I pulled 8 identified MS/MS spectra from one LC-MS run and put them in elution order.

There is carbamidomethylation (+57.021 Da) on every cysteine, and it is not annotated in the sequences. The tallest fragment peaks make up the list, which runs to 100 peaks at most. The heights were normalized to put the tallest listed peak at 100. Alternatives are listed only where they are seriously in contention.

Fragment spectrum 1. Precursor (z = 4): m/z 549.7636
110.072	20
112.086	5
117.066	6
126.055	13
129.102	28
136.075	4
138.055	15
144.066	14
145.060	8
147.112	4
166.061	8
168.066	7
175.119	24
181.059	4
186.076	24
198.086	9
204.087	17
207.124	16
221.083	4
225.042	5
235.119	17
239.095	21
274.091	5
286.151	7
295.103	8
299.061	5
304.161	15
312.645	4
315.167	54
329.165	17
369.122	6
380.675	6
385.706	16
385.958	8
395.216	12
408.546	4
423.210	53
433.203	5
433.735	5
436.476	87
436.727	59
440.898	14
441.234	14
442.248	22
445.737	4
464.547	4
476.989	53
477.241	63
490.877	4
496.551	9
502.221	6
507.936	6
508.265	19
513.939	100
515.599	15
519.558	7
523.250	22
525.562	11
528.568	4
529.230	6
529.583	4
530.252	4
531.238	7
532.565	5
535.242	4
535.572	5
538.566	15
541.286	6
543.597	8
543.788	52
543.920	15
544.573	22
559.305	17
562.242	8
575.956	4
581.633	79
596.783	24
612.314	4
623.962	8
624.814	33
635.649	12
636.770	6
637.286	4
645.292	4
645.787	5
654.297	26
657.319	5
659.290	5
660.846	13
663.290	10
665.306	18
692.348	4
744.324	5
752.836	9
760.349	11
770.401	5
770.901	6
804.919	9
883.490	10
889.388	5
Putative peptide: REHPHPT[Glycan:O-HexNAc1Hex1NeuAc1]ARPWR, strong, 90%
Source protein: Collagen alpha-1(XVIII) chain (COL18A1, P39060)
Species: Homo sapiens
Peak labels: 110.072 H immonium | 112.086 R-NH3 immonium | 138.055 HexNAc fragment oxonium | 144.066 HexNAc fragment oxonium | 168.066 HexNAc-2H2O oxonium | 175.119 y1+ | 186.076 HexNAc-H2O oxonium | 204.087 HexNAc oxonium | 274.091 NeuAc-H2O oxonium | 286.151 b2+ | 329.165 b5++ | 385.706 Y0++++ | 385.958 Y0++++ isotope | 395.216 a3+ | 423.210 b3+ | 433.735 y7-NH3++ | 436.476 Y1++++ | 436.727 Y1++++ isotope | 442.248 y7++ | 513.939 Y0+++ | 559.305 y9++ | 581.633 Y1+++ | 657.319 b5+ | 770.401 Y0++ | 770.901 Y0++ isotope | 883.490 y7+

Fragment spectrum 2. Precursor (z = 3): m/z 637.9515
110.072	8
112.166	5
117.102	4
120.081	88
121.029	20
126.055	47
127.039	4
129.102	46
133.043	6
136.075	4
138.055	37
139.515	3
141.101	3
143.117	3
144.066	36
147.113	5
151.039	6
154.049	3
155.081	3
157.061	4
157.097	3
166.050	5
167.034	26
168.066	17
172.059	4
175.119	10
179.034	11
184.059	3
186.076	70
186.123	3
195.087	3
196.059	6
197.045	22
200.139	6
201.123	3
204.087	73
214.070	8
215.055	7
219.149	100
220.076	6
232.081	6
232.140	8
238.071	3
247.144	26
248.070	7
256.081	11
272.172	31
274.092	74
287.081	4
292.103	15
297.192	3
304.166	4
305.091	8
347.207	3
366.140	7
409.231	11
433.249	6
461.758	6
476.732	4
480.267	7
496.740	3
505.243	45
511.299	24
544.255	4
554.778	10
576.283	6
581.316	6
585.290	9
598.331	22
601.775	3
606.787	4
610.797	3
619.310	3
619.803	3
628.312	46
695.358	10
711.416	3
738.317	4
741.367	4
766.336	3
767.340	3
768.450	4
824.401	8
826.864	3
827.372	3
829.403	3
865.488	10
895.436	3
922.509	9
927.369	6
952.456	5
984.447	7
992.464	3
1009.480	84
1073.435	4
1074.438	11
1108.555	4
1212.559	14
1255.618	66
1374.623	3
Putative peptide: FVGGAENT[Glycan:O-HexNAc1Hex1NeuAc1]AHPR, strong, 90%
Source protein: Insulin-like growth factor-binding protein 5 (IGFBP5, P24593)
Species: Homo sapiens
Peak labels: 110.072 H immonium | 120.081 F immonium | 129.102 int VG-CO | 138.055 HexNAc fragment oxonium | 144.066 HexNAc fragment oxonium | 157.097 int VG | 168.066 HexNAc-2H2O oxonium | 175.119 y1+ | 186.076 HexNAc-H2O oxonium | 204.087 HexNAc oxonium | 219.149 a2+ | 247.144 b2+ | 272.172 y2+ | 274.092 NeuAc-H2O oxonium | 292.103 NeuAc oxonium | 304.166 b3+ | 366.140 HexHexNAc oxonium | 409.231 y3+ | 476.732 y9++ | 480.267 y4+ | 505.243 y10++ | 554.778 y11++ | 581.316 y5+ | 628.312 Y0++ | 695.358 y6+ | 824.401 y7+ | 895.436 y8+ | 952.456 y9+ | 984.447 b10+ | 1009.480 y10+ | 1108.555 y11+ | 1255.618 Y0+

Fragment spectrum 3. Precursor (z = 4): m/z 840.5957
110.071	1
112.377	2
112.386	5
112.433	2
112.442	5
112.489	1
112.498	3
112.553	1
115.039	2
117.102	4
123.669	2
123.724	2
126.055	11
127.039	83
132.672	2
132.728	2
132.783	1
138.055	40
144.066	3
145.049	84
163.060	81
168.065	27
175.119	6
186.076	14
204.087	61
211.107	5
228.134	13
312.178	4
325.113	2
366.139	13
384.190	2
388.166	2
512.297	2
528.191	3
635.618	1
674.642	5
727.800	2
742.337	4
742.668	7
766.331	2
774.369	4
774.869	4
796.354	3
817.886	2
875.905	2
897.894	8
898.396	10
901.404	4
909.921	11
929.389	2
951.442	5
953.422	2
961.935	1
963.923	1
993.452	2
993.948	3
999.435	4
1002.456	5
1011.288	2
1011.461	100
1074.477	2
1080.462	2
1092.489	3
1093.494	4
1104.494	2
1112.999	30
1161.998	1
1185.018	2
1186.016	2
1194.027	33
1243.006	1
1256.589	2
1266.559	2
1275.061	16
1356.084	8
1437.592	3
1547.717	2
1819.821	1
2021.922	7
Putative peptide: VQCSPGHYYN[Glycan:HexNAc2Hex7]TSIHR, strong, 90%
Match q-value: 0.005
Source protein: Signal peptide, CUB and EGF-like domain-containing protein 3 (SCUBE3, Q8IX30)
Species: Homo sapiens
Peak labels: 110.071 H immonium | 138.055 HexNAc fragment oxonium | 144.066 HexNAc fragment oxonium | 168.065 HexNAc-2H2O oxonium | 175.119 y1+ | 186.076 HexNAc-H2O oxonium | 204.087 HexNAc oxonium | 211.107 b2-NH3+ | 228.134 b2+ | 312.178 y2+ | 366.139 HexHexNAc oxonium | 388.166 b3+ | 512.297 y4+ | 528.191 Hex2HexNAc oxonium | 674.642 Y1+++ | 742.337 Y2+++ | 742.668 Y2+++ isotope | 766.331 b7+ | 796.354 y13++ | 901.404 a8+ | 909.921 Y0++ | 929.389 b8+ | 1011.461 Y1++ | 1112.999 Y2++ | 1194.027 Y3++ | 1275.061 Y4++ | 1356.084 Y5++ | 2021.922 Y1+

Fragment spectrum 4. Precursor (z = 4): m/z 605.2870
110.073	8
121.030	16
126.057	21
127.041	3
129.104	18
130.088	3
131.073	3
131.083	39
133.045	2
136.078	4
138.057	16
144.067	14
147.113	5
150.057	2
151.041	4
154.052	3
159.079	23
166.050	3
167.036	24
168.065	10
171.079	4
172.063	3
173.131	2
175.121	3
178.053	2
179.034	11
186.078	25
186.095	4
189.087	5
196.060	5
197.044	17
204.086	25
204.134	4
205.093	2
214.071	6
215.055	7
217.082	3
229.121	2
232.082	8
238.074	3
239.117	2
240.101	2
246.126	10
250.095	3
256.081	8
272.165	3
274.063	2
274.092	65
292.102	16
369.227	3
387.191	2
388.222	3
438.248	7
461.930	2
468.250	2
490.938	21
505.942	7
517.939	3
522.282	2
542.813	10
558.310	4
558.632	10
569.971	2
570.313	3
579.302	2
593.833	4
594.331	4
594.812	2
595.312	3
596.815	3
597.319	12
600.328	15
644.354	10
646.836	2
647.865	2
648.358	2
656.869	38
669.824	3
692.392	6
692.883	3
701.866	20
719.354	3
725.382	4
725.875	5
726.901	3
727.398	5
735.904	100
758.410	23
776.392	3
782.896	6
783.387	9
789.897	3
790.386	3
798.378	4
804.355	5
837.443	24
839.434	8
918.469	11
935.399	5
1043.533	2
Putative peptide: SALDTAARSTKPPR, carrying O-linked sugar of composition HexNAc1Hex1NeuAc2 (+947.323 Da) at an undetermined site, strong, 90%
Peak labels: 131.083 a2+ | 138.057 HexNAc fragment oxonium | 144.067 HexNAc fragment oxonium | 159.079 b2+ | 168.065 HexNAc-2H2O oxonium | 171.079 int ST-H2O | 175.121 y1+ | 186.078 HexNAc-H2O oxonium | 189.087 int ST | 204.086 HexNAc oxonium | 217.082 int DT | 229.121 int LD | 272.165 b3+ | 274.092 NeuAc-H2O oxonium | 292.102 NeuAc oxonium | 369.227 y3+ | 387.191 b4+ | 438.248 y12+++ | 461.930 y13+++ | 490.938 Y0+++ | 542.813 y10++ | 558.632 Y1+++ | 600.328 b12++ | 647.865 y12-H2O++ | 648.358 y12-NH3++ | 656.869 y12++ | 692.392 y13++ | 735.904 Y0++ | 837.443 Y1++

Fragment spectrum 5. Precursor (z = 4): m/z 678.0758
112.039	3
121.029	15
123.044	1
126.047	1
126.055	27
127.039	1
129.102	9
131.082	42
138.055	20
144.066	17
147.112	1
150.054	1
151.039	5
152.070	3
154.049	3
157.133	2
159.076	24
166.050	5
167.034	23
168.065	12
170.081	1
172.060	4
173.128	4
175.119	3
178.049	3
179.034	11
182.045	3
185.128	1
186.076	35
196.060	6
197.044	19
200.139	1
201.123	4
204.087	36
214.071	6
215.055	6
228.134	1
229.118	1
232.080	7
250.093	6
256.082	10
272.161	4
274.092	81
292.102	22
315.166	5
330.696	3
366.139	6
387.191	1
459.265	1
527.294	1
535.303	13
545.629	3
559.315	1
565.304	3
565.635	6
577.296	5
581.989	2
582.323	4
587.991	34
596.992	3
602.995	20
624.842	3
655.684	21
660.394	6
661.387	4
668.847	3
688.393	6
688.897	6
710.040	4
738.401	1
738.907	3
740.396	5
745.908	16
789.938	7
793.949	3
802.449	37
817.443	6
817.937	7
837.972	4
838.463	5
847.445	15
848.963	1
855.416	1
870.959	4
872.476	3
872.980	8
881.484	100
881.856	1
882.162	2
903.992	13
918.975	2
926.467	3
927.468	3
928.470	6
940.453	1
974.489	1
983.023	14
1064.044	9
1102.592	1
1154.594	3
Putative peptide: SALDTAARSTKPPRYK + O-linked sugar of composition HexNAc1Hex1NeuAc2 (+947.323 Da) (site open), strong, 90%
Peak labels: 129.102 y1-H2O+ | 131.082 a2+ | 138.055 HexNAc fragment oxonium | 144.066 HexNAc fragment oxonium | 147.112 y1+ | 157.133 int AL-CO | 159.076 b2+ | 168.065 HexNAc-2H2O oxonium | 185.128 int AL | 186.076 HexNAc-H2O oxonium | 201.123 int LD-CO | 204.087 HexNAc oxonium | 229.118 int LD | 272.161 b3+ | 274.092 NeuAc-H2O oxonium | 292.102 NeuAc oxonium | 330.696 y5++ | 366.139 HexHexNAc oxonium | 387.191 b4+ | 459.265 y12+++ | 535.303 y14+++ | 587.991 Y0+++ | 655.684 Y1+++ | 688.393 y12++ | 688.897 y12++ isotope | 745.908 y13++ | 802.449 y14++ | 837.972 y15++ | 881.484 Y0++ | 974.489 b10+ | 983.023 Y1++ | 1102.592 b11+

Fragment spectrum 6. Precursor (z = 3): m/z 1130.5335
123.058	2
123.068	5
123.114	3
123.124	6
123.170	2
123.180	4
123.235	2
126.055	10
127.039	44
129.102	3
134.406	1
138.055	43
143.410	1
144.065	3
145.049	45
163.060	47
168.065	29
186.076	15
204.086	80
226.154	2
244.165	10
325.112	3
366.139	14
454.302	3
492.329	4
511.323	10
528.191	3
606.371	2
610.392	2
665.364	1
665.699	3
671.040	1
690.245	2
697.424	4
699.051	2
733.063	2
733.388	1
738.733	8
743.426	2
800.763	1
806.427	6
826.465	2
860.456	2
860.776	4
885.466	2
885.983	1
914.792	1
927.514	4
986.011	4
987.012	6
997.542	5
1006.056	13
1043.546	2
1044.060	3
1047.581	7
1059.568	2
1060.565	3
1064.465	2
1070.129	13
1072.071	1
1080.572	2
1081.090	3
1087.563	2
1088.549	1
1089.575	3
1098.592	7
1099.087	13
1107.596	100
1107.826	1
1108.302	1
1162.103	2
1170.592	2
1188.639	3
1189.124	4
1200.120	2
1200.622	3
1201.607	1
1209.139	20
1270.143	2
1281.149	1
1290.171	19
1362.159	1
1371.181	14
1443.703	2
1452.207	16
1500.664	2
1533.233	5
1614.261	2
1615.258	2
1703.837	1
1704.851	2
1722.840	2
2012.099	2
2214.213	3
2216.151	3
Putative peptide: KLHINHNN[Glycan:HexNAc2Hex6]LTESVGPLPK, strong, 90%
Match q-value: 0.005
Source protein: Lumican (LUM, P51884)
Species: Homo sapiens
Peak labels: 129.102 y1-H2O+ | 138.055 HexNAc fragment oxonium | 144.065 HexNAc fragment oxonium | 168.065 HexNAc-2H2O oxonium | 186.076 HexNAc-H2O oxonium | 204.086 HexNAc oxonium | 226.154 y2-H2O+ | 244.165 y2+ | 366.139 HexHexNAc oxonium | 454.302 y4+ | 492.329 b4+ | 511.323 y5+ | 528.191 Hex2HexNAc oxonium | 606.371 b5+ | 610.392 y6+ | 671.040 Y0+++ | 697.424 y7+ | 738.733 Y1+++ | 743.426 b6+ | 806.427 Y2+++ | 826.465 y8+ | 885.466 y16++ | 927.514 y9+ | 1006.056 Y0++ | 1107.596 Y1++ | 1209.139 Y2++ | 1290.171 Y3++ | 1371.181 Y4++ | 1452.207 Y5++

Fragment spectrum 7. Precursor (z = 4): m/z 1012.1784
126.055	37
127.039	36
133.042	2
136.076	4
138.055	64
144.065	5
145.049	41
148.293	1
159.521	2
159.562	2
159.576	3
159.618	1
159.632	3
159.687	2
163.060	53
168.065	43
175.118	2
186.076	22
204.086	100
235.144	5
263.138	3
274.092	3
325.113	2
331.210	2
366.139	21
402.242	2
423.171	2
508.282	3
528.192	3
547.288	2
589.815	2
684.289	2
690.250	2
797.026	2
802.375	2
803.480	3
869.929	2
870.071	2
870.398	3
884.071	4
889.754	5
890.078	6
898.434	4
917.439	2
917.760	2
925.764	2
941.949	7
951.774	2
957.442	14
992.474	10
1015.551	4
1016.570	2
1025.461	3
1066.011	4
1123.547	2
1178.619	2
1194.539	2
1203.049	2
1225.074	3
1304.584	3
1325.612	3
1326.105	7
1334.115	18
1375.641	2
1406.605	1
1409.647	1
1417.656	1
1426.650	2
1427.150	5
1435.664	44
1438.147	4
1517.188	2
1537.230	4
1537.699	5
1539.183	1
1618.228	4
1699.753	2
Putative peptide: VYCN[Glycan:HexNAc2Hex6]FTSGGETCIYPDKKSEGVR, strong, 90%
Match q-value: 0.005
Source protein: Collagen alpha-1(XI) chain (COL11A1, P12107)
Species: Homo sapiens
Peak labels: 133.042 C(cam) immonium | 136.076 Y immonium | 138.055 HexNAc fragment oxonium | 144.065 HexNAc fragment oxonium | 168.065 HexNAc-2H2O oxonium | 175.118 y1+ | 186.076 HexNAc-H2O oxonium | 204.086 HexNAc oxonium | 235.144 a2+ | 263.138 b2+ | 331.210 y3+ | 366.139 HexHexNAc oxonium | 402.242 y7++ | 423.171 b3+ | 508.282 y9++ | 528.192 Hex2HexNAc oxonium | 547.288 y5+ | 589.815 y10++ | 684.289 b5+ | 802.375 y21+++ | 803.480 y7+ | 869.929 y15++ | 889.754 Y0+++ | 898.434 y16++ | 941.949 y17++ | 957.442 Y1+++ | 992.474 y18++ | 1015.551 y9+ | 1066.011 y19++ | 1178.619 y10+ | 1194.539 y21-NH3++ | 1203.049 y21++ | 1334.115 Y0++ | 1435.664 Y1++ | 1618.228 Y3++

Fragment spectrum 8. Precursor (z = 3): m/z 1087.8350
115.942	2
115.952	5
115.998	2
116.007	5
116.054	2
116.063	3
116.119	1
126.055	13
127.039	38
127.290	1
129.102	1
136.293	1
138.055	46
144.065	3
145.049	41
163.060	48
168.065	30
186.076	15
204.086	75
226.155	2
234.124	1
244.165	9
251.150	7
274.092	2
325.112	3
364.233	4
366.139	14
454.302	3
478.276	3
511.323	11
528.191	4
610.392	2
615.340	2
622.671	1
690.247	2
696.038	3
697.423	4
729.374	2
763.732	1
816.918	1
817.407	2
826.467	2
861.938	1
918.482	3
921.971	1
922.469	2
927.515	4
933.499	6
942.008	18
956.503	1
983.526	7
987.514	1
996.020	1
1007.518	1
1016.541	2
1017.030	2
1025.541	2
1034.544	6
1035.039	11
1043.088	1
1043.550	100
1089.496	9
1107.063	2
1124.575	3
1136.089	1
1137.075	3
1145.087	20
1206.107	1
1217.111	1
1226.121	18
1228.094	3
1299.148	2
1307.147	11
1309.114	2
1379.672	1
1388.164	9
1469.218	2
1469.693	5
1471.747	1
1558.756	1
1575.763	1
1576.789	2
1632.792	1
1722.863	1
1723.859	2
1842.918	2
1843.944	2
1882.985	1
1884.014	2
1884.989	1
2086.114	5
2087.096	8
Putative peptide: LHINHNN[Glycan:HexNAc2Hex6]LTESVGPLPK, strong, 90%
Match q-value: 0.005
Source protein: Lumican (LUM, P51884)
Species: Homo sapiens
Peak labels: 129.102 y1-H2O+ | 138.055 HexNAc fragment oxonium | 144.065 HexNAc fragment oxonium | 168.065 HexNAc-2H2O oxonium | 186.076 HexNAc-H2O oxonium | 204.086 HexNAc oxonium | 226.155 y2-H2O+ | 244.165 y2+ | 251.150 b2+ | 364.233 b3+ | 366.139 HexHexNAc oxonium | 454.302 y4+ | 478.276 b4+ | 511.323 y5+ | 528.191 Hex2HexNAc oxonium | 610.392 y6+ | 615.340 b5+ | 696.038 Y1+++ | 697.423 y7+ | 729.374 b6+ | 763.732 Y2+++ | 826.467 y8+ | 927.515 y9+ | 942.008 Y0++ | 956.503 b8+ | 1043.550 Y1++ | 1145.087 Y2++ | 1226.121 Y3++ | 1307.147 Y4++ | 1388.164 Y5++

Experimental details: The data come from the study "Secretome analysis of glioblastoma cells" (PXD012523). Sample source (organism): Homo sapiens. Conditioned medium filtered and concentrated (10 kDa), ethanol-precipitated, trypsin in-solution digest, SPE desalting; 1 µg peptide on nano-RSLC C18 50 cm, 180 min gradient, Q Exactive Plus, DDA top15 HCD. Conditions of this sample: strain: LN308 glioblastoma cell line; material: conditioned medium (secretome); medium: serum-free DMEM; extract: ethanol-precipitated proteins, tryptic digest. The proteins underwent trypsin digestion. Fragmentation = HCD.